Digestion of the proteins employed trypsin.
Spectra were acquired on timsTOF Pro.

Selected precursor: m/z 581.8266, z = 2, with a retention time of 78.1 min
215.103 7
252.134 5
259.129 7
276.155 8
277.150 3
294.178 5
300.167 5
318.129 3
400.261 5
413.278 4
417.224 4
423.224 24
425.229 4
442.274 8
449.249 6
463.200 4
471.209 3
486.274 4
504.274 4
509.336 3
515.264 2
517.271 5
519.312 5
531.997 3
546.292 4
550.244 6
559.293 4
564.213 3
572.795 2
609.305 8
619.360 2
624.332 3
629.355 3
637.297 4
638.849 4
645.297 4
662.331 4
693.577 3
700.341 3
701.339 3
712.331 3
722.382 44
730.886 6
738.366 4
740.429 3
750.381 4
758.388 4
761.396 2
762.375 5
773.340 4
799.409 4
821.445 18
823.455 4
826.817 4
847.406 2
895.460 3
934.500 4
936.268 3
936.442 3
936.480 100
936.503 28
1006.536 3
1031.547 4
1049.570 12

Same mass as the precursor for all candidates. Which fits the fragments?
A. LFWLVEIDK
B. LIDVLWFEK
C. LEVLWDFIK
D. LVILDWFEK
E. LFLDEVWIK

The answer is B. Count of matched b and y ions: 2 for A, 8 for B, 2 for C, 5 for D and 1 for E.

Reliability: secure
Peak labels: 936.480 y7; 722.382 y5; 423.224 y3; 821.445 y6; 1049.570 y8; 276.155 y2; 609.305 y4; 259.129 y2-NH3; 215.103 internal DV; 463.200 internal WFE; 1031.547 y8-H2O; 740.429 b6